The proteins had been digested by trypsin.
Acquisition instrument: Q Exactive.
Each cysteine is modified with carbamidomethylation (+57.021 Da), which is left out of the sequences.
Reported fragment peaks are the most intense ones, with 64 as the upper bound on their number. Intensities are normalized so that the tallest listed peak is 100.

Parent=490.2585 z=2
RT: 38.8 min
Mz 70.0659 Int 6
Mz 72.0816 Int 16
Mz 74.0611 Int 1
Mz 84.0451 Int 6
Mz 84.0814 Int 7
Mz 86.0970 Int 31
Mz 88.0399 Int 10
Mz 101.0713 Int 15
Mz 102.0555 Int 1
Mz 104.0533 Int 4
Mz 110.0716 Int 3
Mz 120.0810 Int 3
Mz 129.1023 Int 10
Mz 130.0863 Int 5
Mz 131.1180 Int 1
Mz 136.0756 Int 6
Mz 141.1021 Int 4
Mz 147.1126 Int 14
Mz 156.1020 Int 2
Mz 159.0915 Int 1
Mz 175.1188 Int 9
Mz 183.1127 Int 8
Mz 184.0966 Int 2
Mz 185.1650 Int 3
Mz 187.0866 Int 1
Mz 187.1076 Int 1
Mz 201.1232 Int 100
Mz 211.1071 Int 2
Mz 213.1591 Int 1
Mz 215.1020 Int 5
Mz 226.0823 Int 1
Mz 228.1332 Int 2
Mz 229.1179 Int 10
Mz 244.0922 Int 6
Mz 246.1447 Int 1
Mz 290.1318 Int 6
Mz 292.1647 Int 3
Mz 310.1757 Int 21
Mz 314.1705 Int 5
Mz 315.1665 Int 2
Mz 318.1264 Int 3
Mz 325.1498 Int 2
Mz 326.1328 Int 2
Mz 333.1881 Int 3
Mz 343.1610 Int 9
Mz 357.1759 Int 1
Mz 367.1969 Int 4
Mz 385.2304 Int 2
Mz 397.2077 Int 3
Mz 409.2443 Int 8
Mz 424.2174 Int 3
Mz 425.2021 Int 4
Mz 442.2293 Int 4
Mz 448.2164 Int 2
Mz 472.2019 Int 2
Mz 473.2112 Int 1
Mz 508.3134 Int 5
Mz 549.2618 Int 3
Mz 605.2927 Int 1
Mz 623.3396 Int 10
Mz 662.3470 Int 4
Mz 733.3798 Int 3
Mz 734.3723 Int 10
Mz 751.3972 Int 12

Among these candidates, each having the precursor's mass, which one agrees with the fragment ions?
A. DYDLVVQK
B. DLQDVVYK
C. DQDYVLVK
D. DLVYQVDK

Final answer: B, DLQDVVYK.

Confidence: 0.99
Fragment ions: imm V 72.0816 | imm Q-NH3 84.0451 | imm K-NH3 84.0814 | imm L/I 86.0970 | a1 88.0399 | imm Q 101.0713 | y1-H2O 129.1023 | y1-NH3 130.0863 | imm Y 136.0756 | y1 147.1126 | internal-DV-CO 187.1076 | a2 201.1232 | b2-H2O 211.1071 | internal-DV 215.1020 | b2 229.1179 | internal-QD 244.0922 | y4-NH3(2+) 246.1447 | y2-H2O 292.1647 | y2 310.1757 | internal-DVV 314.1705 | internal-QDV 343.1610 | b3 357.1759 | y6-H2O(2+) 367.1969 | y3 409.2443 | internal-QDVV 442.2293 | b4 472.2019 | y4 508.3134 | y5 623.3396 | y6-H2O 733.3798 | y6-NH3 734.3723 | y6 751.3972